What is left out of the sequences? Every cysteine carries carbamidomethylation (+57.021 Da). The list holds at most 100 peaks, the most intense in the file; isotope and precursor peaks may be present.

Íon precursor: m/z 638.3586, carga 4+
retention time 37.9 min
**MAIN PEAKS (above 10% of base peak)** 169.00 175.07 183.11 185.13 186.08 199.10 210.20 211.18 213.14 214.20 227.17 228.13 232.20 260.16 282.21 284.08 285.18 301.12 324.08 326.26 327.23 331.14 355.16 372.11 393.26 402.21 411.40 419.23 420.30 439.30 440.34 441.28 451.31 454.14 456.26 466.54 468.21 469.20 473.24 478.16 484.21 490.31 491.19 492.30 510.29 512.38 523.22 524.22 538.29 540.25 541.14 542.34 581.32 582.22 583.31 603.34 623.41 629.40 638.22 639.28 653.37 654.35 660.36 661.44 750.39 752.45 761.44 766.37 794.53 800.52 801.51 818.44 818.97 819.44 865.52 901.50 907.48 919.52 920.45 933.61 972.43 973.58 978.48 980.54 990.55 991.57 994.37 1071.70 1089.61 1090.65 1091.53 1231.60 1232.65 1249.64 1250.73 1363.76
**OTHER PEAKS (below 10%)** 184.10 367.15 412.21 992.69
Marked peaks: 175.07 -> y1 +R; 419.23 -> y3 +PF; 490.31 -> y4 +A; 603.34 -> y5 +I; 660.36 -> y6 +G; 761.44 -> y7 +T; 818.44 -> y8 +G; 919.52 -> y9 +T; 990.55 -> y10 +A; 1089.61 -> y11 +V; 1249.64 -> y12 +C; 213.14 -> b2 +VL; 326.26 -> b3 +L; 439.30 -> b4 +L; 907.48 -> b9; 978.48 -> b10 +A; 402.21 -> y3-NH3; 473.24 -> y4-NH3; 901.50 -> y9-H2O; 185.13 -> a2; 972.43 -> y19^2 or y10-H2O; 420.30 -> y3 13C; 440.34 -> b4 13C; 491.19 -> y4 13C; 661.44 -> y6 13C; 920.45 -> y9 13C; 991.57 -> y10 13C; 1090.65 -> y11 13C
Candidates:
1. VLLLPADANAPLICVATGTGIAPFR, 99%
Modified residues: only the fixed ones
Elemental formula: C116H192N30O32S
Calculated mass: 2549.4040 Da
Precursor error: +0.5 ppm
Intensity explained: 43%
Bond coverage: 16 of 24
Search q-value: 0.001
Order not shown by the fragments: V1-L2, P5-N9, P11-I13, P23-F24

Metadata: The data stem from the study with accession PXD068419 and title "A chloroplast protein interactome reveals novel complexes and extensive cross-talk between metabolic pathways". Sample: Chlamydomonas reinhardtii. Affinity purification-mass spectrometry of Venus-3xFLAG-tagged chloroplast proteins in Chlamydomonas reinhardtii was used to map chloroplast protein-protein interactions. Each tagged bait line was purified twice from independently grown cultures, and co-purifying proteins were identified by LC-MS/MS. Sample details: material: cells; genotype: expressing Venus-3xFLAG-tagged chloroplast protein; treatment: anti-FLAG affinity purification; medium: TP medium, air bubbling, 150 umol photons m-2 s-1 light; extract: FLAG pull-down eluate, in-gel tryptic digest. Protease for the digest: trypsin. Instrument | Orbitrap Fusion Lumos. Fragment tolerance: 0.5 m/z.